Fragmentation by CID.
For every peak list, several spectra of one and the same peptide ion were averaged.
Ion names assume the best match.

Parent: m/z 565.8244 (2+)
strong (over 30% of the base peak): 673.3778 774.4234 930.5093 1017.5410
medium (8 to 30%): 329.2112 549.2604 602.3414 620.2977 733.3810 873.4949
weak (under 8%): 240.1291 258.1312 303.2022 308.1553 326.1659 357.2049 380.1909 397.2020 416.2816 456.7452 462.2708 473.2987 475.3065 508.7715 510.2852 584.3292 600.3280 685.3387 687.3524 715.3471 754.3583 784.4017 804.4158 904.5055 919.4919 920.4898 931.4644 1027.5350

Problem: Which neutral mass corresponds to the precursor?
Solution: In daltons, 1129.634, from (m/z − 1.00728) × 2.

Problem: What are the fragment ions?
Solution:
b3-H2O 240.1291
y3 303.2022
a4 329.2112
b4 357.2049
y4 416.2816
y10-H2O(2+) 456.7452
y5 473.2987
y6-H2O 584.3292
y6 602.3414
y7 673.3778
a8 687.3524
b8 715.3471
y8 774.4234
y9 873.4949
y10 930.5093
y11 1017.5410

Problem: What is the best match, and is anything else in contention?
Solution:
- LSGVTAEGLGVK 99%

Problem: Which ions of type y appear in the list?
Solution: y3, y4, y5, y6, y7, y8, y9, y10 and y11.

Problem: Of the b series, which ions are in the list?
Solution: b4 and b8.

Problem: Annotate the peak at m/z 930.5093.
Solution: The identity of the m/z 930.5093 peak is y10: the last 10 residues (GVTAEGLGVK), charge 1+.